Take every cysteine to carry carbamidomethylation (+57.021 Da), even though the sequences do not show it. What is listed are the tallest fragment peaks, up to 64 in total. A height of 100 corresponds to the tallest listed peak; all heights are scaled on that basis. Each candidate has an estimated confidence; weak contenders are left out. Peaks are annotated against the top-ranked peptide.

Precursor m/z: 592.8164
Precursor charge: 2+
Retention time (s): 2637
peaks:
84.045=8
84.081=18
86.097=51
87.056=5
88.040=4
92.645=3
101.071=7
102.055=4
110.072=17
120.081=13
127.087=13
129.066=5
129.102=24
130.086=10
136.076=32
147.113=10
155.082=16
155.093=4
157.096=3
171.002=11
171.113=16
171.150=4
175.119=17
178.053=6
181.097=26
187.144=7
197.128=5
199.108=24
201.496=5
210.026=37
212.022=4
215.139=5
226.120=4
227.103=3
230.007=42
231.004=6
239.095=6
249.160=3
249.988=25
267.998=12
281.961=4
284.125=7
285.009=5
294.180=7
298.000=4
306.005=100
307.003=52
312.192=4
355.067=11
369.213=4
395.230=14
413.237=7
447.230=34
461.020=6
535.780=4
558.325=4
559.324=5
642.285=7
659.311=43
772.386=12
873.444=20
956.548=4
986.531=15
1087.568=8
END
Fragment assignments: y(1) +R = 175.12, y(4) +GSQ = 447.23, y(6) +PD = 659.31, y(8) +TL = 873.44, y(9) +I = 986.53, y(10) +T = 1087.57, b(2) +PT = 199.11, b(3) +I = 312.19, b(4) +T = 413.24, y(6)-17 = 642.29, y(10)-17^2+ = 535.78, b(2)-18 = 181.10, b(3)-18 = 294.18, b(4)-18 = 395.23, a(2) = 171.11, imm. Q-17 = 84.05, imm. L/I = 86.10, imm. D = 88.04, imm. Q = 101.07
Best match: PTITLPDGSQR - very strong
PTMs: none; Molecular formula: C50H85N15O18; Explained intensity: 35%; Bonds covered: 7 of 10; Precursor neutral mass: 1183.618 Da; Stretches of unproven order: P6-D7, G8-Q10

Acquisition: Cleaved with trypsin. The mass spectrometer used was Q Exactive, with HCD as the fragmentation method.